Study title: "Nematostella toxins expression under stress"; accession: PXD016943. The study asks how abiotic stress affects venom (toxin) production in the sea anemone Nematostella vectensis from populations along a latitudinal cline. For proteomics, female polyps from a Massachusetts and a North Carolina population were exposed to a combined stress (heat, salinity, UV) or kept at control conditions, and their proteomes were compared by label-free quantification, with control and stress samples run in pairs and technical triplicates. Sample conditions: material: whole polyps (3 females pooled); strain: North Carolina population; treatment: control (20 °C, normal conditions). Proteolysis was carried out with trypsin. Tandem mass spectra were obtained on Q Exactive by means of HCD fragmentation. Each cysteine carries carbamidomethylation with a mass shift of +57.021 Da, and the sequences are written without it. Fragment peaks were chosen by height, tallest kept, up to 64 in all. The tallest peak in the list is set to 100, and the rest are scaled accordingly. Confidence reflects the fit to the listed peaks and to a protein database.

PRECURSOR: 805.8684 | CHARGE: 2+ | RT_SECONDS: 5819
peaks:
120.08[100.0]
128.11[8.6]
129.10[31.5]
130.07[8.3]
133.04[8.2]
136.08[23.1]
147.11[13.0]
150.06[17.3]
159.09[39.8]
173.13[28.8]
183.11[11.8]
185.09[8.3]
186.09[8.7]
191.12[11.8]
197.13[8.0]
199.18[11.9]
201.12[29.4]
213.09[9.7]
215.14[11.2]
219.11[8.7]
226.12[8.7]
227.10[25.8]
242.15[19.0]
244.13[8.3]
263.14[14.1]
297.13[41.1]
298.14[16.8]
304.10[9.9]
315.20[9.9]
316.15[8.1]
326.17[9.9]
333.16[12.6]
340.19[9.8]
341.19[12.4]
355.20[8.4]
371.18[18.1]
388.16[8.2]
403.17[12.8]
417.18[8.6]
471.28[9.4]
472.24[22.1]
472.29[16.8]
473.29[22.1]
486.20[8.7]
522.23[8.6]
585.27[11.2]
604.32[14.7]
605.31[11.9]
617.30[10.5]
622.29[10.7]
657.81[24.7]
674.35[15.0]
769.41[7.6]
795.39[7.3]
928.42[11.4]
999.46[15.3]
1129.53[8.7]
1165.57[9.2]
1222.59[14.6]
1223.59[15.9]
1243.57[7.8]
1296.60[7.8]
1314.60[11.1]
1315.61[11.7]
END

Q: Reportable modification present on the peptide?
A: Modifications to report: none.

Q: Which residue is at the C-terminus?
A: The residue is methionine (M).

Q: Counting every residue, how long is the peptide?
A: Residue count: 15.

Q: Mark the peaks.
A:
- 150.06: y1
- 297.13: y2
- 201.12: b2
- 316.15: b3
- 769.41: b7
- 1129.53: b11
- 1243.57: b12
- 622.29: b12(2+)
- 1314.60: b13
- 657.81: b13(2+)
- 183.11: b2-H2O
- 298.14: b3-H2O
- 1296.60: b13-H2O
- 173.13: a2
- 304.10: internal-DGM
- 333.16: internal-NAF
- 355.20: internal-PEK
- 120.08: immonium F
- 1315.61: b13 13C

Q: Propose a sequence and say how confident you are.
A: VTDPEKVGDGMNAFM
Confidence: 0.99
Other possibilities: none close

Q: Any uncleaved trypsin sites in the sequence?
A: 1 (after K6).